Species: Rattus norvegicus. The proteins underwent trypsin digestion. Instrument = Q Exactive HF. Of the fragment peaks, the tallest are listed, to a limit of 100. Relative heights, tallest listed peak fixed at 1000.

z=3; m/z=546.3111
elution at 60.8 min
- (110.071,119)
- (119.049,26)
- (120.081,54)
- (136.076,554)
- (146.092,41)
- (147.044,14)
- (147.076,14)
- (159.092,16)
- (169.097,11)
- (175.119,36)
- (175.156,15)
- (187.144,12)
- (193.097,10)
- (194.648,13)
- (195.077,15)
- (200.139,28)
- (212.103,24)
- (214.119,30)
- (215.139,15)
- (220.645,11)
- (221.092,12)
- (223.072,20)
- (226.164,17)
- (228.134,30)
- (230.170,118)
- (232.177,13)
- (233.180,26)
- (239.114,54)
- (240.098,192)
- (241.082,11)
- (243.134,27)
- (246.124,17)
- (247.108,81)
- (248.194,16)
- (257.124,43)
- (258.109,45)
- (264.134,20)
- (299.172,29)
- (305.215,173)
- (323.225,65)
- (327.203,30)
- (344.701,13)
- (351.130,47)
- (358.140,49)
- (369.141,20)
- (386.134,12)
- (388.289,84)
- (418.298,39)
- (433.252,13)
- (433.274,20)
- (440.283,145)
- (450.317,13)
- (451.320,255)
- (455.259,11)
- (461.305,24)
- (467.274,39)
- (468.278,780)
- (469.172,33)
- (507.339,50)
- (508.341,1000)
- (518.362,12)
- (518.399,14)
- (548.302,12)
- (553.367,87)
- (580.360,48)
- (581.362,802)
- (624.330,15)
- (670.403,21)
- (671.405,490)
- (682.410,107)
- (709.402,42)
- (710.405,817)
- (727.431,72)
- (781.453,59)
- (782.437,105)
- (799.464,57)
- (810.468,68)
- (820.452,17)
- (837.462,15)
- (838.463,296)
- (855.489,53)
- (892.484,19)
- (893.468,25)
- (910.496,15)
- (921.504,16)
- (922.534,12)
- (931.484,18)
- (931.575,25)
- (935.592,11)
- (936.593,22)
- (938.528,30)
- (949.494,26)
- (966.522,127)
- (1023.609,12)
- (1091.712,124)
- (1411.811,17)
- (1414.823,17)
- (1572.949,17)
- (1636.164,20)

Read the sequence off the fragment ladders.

Precursor record: m/z 546.3111 | charge 3+ | neutral mass 1635.911 Da.

The y ladder begins at 19.018 (water plus a proton) and is read from the C-terminus:
y1 451.320: +432.302 = K(+304.21)
y2 508.341: +57.021 = G
y3 671.405: +163.064 = Y
y4 799.464: +128.059 = Q
From the last y ion to the intact peptide (MH+): 837.45 = an unresolved gap

The b ions, taken from the N-terminus, build up from a proton (1.007):
b1 468.278: +467.271 = Y with the terminal +304.21
b2 581.362: +113.084 = L/I
b3 710.405: +129.043 = E
b4 838.463: +128.058 = Q
b5 966.522: +128.059 = Q
MH+ - H2O - last b ion: 652.39 = an unresolved gap

The matched sequence, [TMTpro]-YLEQQYGK[TMTpro], has a theoretical mass of 1635.912 Da. The mass differences alone cannot distinguish L from I.

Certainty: 99%
Peak labels: 508.341 y2 | 710.405 b3 | 581.362 b2 | 468.278 b1 | 136.076 Imm-Y | 671.405 y3 | 838.463 b4 | 451.320 y1 | 240.098 EQ-H2O internal | 305.215 intact tag | 440.283 a1 | 966.522 b5 | 682.410 a3 | 782.437 y4-NH3 | 553.367 a2 | 810.468 a4 | 781.453 y4-H2O | 799.464 y4 | 258.109 EQ internal | 257.124 QQ internal | 938.528 a5 | 243.134 LE internal | 949.494 b5-NH3 | 226.164 y1²⁺ | 820.452 b4-H2O | 215.139 LE-CO internal | 910.496 y5-NH3 | 221.092 YG internal | 193.097 YG-CO internal